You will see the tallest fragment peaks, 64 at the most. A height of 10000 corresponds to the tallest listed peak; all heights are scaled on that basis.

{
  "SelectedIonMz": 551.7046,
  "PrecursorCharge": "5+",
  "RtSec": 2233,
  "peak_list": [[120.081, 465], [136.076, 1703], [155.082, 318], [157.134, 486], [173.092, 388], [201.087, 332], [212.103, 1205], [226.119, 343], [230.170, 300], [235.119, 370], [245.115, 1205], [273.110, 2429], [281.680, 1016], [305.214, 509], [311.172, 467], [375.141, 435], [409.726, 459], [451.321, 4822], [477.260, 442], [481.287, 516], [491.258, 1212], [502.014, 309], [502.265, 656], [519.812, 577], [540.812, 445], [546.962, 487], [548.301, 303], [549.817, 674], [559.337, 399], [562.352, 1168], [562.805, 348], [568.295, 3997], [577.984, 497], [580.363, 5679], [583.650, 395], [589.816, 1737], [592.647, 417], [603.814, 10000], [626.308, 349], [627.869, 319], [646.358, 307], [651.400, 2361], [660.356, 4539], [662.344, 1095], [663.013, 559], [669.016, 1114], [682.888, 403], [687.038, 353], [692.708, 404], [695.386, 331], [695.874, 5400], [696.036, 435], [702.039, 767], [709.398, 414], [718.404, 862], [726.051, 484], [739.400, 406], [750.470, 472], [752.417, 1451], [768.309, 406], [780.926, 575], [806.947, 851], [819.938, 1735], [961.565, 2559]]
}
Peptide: [+304.2071]-RDQNYPGAIAIH[+15.9949]HPNVAEK[+304.2071], 80% / [+304.2071]-RDQNYPGAIAIHH[+15.9949]PNVAEK[+304.2071], 10%
Protein: Protease 1 (P15636)
Species: Achromobacter lyticus
Precursor neutral mass: 2753.487 Da
Labelled peaks for the leading candidate: 451.321 y1, 580.363 y2, 651.400 y3, 750.470 y4, 961.565 y6, 481.287 y6++, 549.817 y7++, 682.888 y9++, 718.404 y10++, 646.358 y15+++, 409.726 b4++, 491.258 b5++, 568.295 b7++, 603.814 b8++, 660.356 b9++, 695.874 b10++, 752.417 b11++, 669.016 b15+++, 702.039 b16+++, 562.352 y2-H2O, 281.680 y2-H2O++, 540.812 y7-H2O++, 709.398 y10-H2O++, 819.938 b12-H2O++, 548.301 precursor-NH3^5, 155.082 int(PG), 173.092 int(AE-CO), 201.087 int(AE), 212.103 int(PN), 226.119 int(PGA), 235.119 int(HP), 311.172 int(PNV), 136.076 imm(Y), 305.214 whole tag

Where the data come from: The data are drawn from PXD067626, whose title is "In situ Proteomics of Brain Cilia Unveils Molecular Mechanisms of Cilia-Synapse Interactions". The analysed material came from Mus musculus. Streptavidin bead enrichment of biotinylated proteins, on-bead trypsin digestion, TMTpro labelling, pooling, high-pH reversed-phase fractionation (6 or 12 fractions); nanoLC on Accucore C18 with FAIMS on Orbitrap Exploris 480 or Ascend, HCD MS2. The peptides come from proteins digested with trypsin. These are HCD spectra.